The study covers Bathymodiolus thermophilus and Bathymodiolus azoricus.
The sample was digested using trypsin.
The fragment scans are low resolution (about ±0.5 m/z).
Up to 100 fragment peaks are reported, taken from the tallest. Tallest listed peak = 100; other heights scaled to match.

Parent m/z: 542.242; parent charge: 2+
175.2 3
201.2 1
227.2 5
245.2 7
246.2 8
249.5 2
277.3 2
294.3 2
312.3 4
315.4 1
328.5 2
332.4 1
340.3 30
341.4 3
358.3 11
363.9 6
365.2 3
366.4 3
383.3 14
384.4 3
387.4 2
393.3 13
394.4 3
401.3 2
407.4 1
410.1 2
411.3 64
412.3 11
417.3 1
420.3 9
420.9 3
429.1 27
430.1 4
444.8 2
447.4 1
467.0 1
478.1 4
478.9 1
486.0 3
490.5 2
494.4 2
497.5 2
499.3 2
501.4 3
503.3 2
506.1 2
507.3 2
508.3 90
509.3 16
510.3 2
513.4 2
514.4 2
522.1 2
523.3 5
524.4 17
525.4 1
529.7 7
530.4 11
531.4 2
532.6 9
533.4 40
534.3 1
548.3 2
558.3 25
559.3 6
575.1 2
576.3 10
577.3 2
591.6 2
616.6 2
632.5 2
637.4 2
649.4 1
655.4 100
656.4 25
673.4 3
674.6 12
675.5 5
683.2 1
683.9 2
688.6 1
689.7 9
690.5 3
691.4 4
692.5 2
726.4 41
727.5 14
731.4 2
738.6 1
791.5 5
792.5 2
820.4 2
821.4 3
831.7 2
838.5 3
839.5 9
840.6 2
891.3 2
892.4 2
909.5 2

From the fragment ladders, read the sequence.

The precursor m/z of 542.242 at charge 2+ translates to a neutral mass of 1082.469 Da.

Reading the y ions from the C-terminus, with water plus a proton (19.018) as the start:
y1 175.2: +156.2 = R
y2 246.2: +71.0 = A
y3 393.3: +147.1 = a mass that would fit F, or M(+15.99)
y4 508.3: +115.0 = D
y5 655.4: +147.1 = F
y6 726.4: +71.0 = A
y7 839.5: +113.1 = L/I
The gap from the last y ion to the whole peptide (MH+) is 244.0, which corresponds to tentatively D + E, or F + P, or L/I + M, or M(+15.99) + P, order unknown

b fragments, read from the N-terminus, starting with one proton (1.007):
b2 245.2: +244.2 = tentatively D + E, or F + P, or L/I + M, or M(+15.99) + P, order unknown
b3 358.3: +113.1 = L/I
b5 576.3: +218.0 = tentatively A + F, or A + M(+15.99), or C + D, or M + S, order unknown
b6 691.4: +115.1 = D
b7 838.5: +147.1 = a mass that would fit F, or M(+15.99)
b8 909.5: +71.0 = A
MH+ - H2O - last b ion: 156.0 = R

From these steps alone: (244.2 Da)LAFD(147.1 Da)AR. Leu and Ile weigh the same, so both are written L.

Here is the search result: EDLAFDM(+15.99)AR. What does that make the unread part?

The gap of 244.2 is ED, calculated 244.070.
The gap of 147.1 is M(+15.99), calculated 147.035.
The whole peptide comes to 1082.470 Da, against 1082.469 measured.

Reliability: 99%
Assigned peaks: 175.2 -> y(1); 246.2 -> y(2); 393.3 -> y(3); 508.3 -> y(4); 655.4 -> y(5); 726.4 -> y(6); 839.5 -> y(7); 420.3 -> y(7)^2+; 245.2 -> b(2); 358.3 -> b(3); 576.3 -> b(5); 691.4 -> b(6); 838.5 -> b(7); 909.5 -> b(8); 637.4 -> y(5)-H2O; 227.2 -> b(2)-H2O; 340.3 -> b(3)-H2O; 558.3 -> b(5)-H2O; 673.4 -> b(6)-H2O; 820.4 -> b(7)-H2O; 891.3 -> b(8)-H2O; 548.3 -> a(5); 411.3 -> b(4)-H2O or y(7)-H2O^2+; 533.4 -> parent-H2O^2+; 394.4 -> y(3) isotope; 509.3 -> y(4) isotope; 559.3 -> b(5)-H2O isotope; 577.3 -> b(5) isotope; 656.4 -> y(5) isotope; 692.5 -> b(6) isotope; 727.5 -> y(6) isotope; 840.6 -> y(7) isotope